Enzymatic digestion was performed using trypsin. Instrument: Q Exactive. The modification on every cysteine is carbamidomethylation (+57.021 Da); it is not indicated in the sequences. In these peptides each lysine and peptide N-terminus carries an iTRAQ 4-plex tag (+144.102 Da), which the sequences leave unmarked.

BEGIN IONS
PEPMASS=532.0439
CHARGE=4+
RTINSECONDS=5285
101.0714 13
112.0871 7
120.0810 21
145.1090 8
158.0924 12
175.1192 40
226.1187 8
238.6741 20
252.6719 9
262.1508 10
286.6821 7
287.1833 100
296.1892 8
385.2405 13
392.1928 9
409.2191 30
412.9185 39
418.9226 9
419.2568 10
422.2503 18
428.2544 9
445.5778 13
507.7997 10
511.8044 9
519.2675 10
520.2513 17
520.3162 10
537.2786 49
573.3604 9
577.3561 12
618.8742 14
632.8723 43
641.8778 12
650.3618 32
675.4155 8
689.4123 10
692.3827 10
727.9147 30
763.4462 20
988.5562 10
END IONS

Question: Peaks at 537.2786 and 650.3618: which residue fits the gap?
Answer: Observed difference: 113.0832. Matching residue: leucine or isoleucine (L/I). Residue mass: 113.0841.

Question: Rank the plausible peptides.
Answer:
#1 SKS(ph)PVRNPQLIQFSR | very high

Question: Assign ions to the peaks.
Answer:
m/z 101.0714: imm(Q)
m/z 112.0871: imm(R-NH3)
m/z 120.0810: imm(F)
m/z 145.1090: cleaved tag
m/z 158.0924: y1-NH3
m/z 175.1192: y1
m/z 226.1187: internal PQ
m/z 252.6719: b2++
m/z 262.1508: y2
m/z 287.1833: b3-H3PO4++
m/z 385.2405: b5-H3PO4++
m/z 392.1928: y3-NH3
m/z 409.2191: y3
m/z 519.2675: y4-H2O
m/z 520.2513: y4-NH3
m/z 520.3162: b7-H3PO4++
m/z 537.2786: y4
m/z 573.3604: b3-H3PO4
m/z 632.8723: b9-H3PO4++
m/z 650.3618: y5
m/z 689.4123: b10-H3PO4++
m/z 692.3827: internal PVRNPQ
m/z 727.9147: y12++
m/z 763.4462: y6
m/z 988.5562: y8

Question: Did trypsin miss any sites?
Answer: n = 2; after K2 and R6.

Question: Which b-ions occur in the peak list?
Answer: b2.